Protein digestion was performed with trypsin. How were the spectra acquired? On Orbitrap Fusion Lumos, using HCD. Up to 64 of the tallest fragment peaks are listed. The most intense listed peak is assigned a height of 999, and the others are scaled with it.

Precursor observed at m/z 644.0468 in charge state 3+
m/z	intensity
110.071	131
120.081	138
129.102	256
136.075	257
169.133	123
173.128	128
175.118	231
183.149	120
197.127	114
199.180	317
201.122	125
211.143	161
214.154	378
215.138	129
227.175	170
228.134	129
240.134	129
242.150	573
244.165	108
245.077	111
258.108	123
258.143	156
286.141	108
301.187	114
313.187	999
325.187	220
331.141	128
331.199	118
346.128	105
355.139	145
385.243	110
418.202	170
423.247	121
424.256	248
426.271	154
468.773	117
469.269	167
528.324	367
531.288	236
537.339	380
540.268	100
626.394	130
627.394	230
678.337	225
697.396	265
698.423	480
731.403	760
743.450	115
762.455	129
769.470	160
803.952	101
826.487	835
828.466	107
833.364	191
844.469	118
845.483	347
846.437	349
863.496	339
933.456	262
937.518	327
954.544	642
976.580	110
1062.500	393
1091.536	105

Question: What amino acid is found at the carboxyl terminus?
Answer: Lysine [K].

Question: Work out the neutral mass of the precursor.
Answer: 1929.119 Da, calculated as (m/z − 1.00728) × 3.

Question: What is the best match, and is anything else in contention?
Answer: IPINVPQTIQGAAVARPGK - 99%

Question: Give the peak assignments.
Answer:
y1-H2O	129.102
a2	183.149
b2	211.143
int(AAV)	242.150
y3	301.187
int(AAVA)	313.187
int(PIN)	325.187
int(PINV)	424.256
y5	528.324
b5	537.339
y6	627.394
y14++	697.396
y7	698.423
b7	762.455
y8	769.470
y16++	803.952
y9	826.487
b8-H2O	845.483
b8	863.496
y10-NH3	937.518
y10	954.544
b9	976.580

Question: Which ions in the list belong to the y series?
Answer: y3, y5, y6, y7, y8, y9, y10, y14 and y16.

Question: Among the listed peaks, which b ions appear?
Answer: b2, b5, b7, b8 and b9.

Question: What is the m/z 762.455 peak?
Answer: The peak at m/z 762.455 belongs to b7, i.e. the first 7 residues (IPINVPQ), charge 1+.

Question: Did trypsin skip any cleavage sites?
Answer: No missed cleavages.